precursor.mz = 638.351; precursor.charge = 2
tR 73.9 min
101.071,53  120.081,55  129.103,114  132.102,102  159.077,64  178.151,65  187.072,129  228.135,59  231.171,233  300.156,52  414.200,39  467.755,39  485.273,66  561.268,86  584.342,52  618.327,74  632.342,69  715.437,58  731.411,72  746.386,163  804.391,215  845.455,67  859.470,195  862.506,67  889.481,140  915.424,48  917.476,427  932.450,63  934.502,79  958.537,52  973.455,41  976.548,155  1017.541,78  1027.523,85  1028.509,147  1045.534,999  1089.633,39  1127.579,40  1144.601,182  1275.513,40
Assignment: GEINFKDIQVI
Certainty: 99%
Modifications: none | Elemental formula: C58H94N14O18 | Cleavages seen: 8 of 10 | Organism: Homo sapiens
Fragment assignments:
  1045.534 b9
  917.476 b8
  231.171 y2
  804.391 b7
  1144.601 b10
  976.548 y8
  1028.509 b9-17
  889.481 a8
  187.072 b2
  132.102 y1
  561.268 b5
  1027.523 b9-18
  1017.541 a9
  862.506 y7
  485.273 int(KDIQ)
  159.077 a2
  228.135 int(IN)
  715.437 y6
  120.081 F immonium
  101.071 Q immonium
  300.156 b3
  958.537 y8-18
  1127.579 b10-17
  414.200 b4
  1089.633 y9

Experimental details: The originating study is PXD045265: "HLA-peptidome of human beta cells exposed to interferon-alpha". The sample originates from Homo sapiens. Experimental condition: strain: ECN90 beta-cell line; material: pancreatic beta cells; treatment: interferon-alpha; fraction: even HPLC fractions pool. The peptides were measured without protease digestion. The measurements were made on Q Exactive HF.